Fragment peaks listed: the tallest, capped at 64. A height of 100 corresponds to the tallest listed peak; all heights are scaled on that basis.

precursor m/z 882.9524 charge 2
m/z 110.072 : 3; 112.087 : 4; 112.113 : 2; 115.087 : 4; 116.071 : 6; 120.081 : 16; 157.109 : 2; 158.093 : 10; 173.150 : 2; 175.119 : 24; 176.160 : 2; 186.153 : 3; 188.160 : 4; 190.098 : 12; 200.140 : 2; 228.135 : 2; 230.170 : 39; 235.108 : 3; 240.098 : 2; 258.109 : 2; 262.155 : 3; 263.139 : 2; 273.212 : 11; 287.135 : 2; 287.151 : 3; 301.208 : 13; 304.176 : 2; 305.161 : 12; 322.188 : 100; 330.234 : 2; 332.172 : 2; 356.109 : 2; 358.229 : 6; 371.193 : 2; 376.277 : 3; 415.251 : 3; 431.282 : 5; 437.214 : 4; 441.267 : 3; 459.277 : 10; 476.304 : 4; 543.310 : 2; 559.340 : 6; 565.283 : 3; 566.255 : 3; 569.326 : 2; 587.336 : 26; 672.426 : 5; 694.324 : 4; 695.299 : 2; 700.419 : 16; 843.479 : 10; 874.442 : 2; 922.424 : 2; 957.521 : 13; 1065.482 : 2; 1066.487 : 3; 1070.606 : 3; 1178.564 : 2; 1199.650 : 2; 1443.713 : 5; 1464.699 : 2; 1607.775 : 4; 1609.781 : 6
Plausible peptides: unidentified
Precursor neutral mass: 1763.890 Da

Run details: organism=Mus musculus. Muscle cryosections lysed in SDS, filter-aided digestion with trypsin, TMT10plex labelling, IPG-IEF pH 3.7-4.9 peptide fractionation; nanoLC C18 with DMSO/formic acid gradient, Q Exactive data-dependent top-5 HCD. Proteolytic enzyme: trypsin. The instrument was Q Exactive, and the fragmentation method was HCD.